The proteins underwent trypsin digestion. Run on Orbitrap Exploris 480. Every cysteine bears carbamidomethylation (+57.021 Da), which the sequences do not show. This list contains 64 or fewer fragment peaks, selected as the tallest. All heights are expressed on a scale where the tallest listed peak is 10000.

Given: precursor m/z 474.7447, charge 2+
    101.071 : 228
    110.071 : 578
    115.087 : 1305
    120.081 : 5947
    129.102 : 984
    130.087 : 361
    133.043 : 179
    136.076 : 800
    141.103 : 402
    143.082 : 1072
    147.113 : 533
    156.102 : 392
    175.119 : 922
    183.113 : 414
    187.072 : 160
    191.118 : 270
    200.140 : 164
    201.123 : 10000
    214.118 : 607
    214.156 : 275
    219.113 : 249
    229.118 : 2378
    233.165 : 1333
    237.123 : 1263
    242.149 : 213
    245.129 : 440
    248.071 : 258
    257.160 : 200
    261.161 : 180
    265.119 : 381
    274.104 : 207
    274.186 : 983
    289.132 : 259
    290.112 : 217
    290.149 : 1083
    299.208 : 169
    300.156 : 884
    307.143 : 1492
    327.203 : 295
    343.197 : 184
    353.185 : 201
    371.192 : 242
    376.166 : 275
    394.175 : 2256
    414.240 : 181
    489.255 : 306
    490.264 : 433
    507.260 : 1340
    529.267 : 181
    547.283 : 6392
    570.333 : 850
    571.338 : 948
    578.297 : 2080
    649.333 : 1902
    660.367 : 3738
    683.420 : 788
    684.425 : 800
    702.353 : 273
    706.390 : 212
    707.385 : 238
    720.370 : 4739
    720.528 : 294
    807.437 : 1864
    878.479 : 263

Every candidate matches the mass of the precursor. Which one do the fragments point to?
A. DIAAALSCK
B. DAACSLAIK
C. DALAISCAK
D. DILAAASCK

A.

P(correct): 99%
Peak assignments: 147.11: y1 | 307.14: y2 | 394.18: y3 | 507.26: y4 | 578.30: y5 | 649.33: y6 | 720.37: y7 | 229.12: b2 | 300.16: b3 | 371.19: b4 | 129.10: y1-H2O | 130.09: y1-NH3 | 289.13: y2-H2O | 376.17: y3-H2O | 245.13: y4-H2O^2+ | 702.35: y7-H2O | 353.19: b4-H2O | 201.12: a2 | 343.20: a4 | 115.09: int(AA-CO) | 143.08: int(AA) | 214.12: int(AAA) | 248.07: int(SC) | 327.20: int(IAAA) | 133.04: imm(C(cam))